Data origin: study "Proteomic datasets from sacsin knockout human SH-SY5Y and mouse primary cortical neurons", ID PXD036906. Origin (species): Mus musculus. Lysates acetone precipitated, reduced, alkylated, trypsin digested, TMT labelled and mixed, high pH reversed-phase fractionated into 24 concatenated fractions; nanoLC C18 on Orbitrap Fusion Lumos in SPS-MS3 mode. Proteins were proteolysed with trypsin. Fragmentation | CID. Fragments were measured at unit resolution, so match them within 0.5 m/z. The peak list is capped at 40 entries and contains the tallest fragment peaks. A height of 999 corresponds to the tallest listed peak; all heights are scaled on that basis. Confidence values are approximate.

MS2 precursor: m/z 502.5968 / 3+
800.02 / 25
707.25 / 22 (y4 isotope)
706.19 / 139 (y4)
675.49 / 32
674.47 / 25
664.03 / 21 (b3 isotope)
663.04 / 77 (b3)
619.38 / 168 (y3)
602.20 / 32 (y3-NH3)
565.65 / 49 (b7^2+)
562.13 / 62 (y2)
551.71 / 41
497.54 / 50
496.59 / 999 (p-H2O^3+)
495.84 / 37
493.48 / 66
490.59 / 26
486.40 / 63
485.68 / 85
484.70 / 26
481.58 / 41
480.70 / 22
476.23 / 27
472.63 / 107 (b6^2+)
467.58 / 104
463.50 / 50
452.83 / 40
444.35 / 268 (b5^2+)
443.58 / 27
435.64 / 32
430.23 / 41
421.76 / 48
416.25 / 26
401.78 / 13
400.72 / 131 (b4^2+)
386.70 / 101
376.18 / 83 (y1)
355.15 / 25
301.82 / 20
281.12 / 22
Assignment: (+229.16)-C(+57.02)LC(+57.02)HSGWK(+229.16)
Chance of being right: 98%
Close rivals: -
Mods: a TMT 6/10/11-plex tag on the N-terminus, carbamidomethylation on C1, carbamidomethylation on C3 and a TMT 6/10/11-plex tag on K8
Elemental formula: C60[13C]8H106N16[15N]2O16S2
Calculated mass: 1504.7685 Da
Precursor error: +0.1 ppm
Cleavages seen: 5 of 7
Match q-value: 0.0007
Measured neutral mass: 1504.769 Da
Residues the ladder does not order: C1-C3